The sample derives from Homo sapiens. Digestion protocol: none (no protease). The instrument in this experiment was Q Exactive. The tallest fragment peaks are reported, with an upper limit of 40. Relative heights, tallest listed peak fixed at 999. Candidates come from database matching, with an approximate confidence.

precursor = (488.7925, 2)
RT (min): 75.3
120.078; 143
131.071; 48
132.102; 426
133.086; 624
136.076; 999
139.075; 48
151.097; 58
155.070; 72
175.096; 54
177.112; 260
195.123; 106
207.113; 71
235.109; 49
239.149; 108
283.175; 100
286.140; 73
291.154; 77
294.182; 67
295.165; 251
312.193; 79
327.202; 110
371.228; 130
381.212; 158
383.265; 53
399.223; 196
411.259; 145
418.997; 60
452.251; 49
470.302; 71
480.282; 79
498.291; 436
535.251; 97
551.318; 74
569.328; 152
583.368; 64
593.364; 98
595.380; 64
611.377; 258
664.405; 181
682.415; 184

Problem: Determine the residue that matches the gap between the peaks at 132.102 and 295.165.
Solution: With a residue mass of 163.063, tyrosine (Y) matches the gap of 163.063.

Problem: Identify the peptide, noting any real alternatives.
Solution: SPTLVIAYL (0.99)

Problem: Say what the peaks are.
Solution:
* 132.10 = y1+
* 295.17 = y2+
* 286.14 = b3+
* 399.22 = b4+
* 498.29 = b5+
* 611.38 = b6+
* 682.42 = b7+
* 381.21 = b4-H2O+
* 593.36 = b6-H2O+
* 664.41 = b7-H2O+
* 371.23 = a4+
* 480.28 = parent-NH3++
* 207.11 = internal AY-CO
* 235.11 = internal AY
* 294.18 = internal PTL-H2O
* 312.19 = internal PTL
* 411.26 = internal PTLV
* 595.38 = internal PTLVIA
* 136.08 = imm Y

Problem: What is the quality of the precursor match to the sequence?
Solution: Theoretical m/z 488.7893; mass error +6.5 ppm.